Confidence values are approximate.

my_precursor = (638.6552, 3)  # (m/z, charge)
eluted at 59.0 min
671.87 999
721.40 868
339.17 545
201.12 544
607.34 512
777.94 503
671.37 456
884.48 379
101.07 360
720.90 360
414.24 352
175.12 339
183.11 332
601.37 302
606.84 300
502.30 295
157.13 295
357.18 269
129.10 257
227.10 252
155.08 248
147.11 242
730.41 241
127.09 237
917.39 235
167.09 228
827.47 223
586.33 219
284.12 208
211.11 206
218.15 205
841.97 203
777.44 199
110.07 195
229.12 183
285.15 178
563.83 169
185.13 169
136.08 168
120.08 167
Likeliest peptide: GSVTFH[Carbamidomethyl]C[Carbamidomethyl]ALGPEVANVAK
Conf.: 0.30
Alternatives: [Carbamidomethyl]-GSVTFHC[Carbamidomethyl]ALGPEVANVAK, probability 0.10
Precursor neutral mass: 1912.944 Da
Identified fragments (first sequence): 110.07 H immonium; 120.08 F immonium; 129.10 y1-18; 147.11 y1; 201.12 y2-17; 218.15 y2; 284.12 internal-GPE; 285.15 internal-VAN; 414.24 y8^2; 502.30 y5; 601.37 y6; 730.41 y7; 827.47 y8; 884.48 y9; 917.39 b8

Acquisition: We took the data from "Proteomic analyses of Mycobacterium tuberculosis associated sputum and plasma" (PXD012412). Species listed for the study: Mycobacterium tuberculosis and Homo sapiens. Experimental condition: extract: FASP tryptic digest. Proteins were subjected to digestion with trypsin. Acquisition details: instrument Q Exactive, fragmentation HCD.